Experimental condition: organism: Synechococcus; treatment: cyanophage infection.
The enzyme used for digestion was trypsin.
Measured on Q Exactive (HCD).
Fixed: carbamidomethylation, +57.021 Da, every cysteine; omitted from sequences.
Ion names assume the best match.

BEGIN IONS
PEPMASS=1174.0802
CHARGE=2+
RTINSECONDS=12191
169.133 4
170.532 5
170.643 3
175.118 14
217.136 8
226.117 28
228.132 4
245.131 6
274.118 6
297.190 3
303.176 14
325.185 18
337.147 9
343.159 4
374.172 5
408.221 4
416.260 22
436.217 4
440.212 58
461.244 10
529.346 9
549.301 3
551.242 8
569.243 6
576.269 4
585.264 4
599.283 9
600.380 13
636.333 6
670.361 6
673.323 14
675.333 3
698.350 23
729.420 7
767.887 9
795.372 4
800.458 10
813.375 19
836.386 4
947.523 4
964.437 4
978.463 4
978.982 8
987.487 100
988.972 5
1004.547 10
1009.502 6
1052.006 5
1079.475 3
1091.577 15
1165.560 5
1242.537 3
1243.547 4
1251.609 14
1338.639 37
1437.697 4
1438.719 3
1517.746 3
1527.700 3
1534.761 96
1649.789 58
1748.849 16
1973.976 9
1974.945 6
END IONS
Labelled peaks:
- y1, 175.118
- y2, 303.176
- y3, 416.260
- y4, 529.346
- y5, 600.380
- y6, 729.420
- y7, 800.458
- y8, 947.523
- y9, 1004.547
- y10, 1091.577
- y11, 1251.609
- y12, 1338.639
- y13, 1437.697
- y14, 1534.761
- y14++, 767.887
- y15, 1649.789
- y16, 1748.849
- y18, 1973.976
- y18++, 987.487
- y19++, 1052.006
- b2, 245.131
- b3, 374.172
- b5, 599.283
- b6, 698.350
- b7, 813.375
- b9, 1009.502
- y14-NH3, 1517.746
- y18-NH3++, 978.982
- b7-H2O, 795.372
- a2, 217.136
- precursor-NH3++, 1165.560
- internal PQ, 226.117
- internal QV, 228.132
- internal PQV, 325.185
- internal QVD, 343.159
- internal PQVD, 440.212
- internal PQVDPV, 636.333
First choice: LMEPQVDPVSCSGFAEAIIQR, 90%
Precursor mass error: +4.7 ppm; Share of listed intensity explained: 83%; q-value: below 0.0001; Neutral mass: 2346.146 Da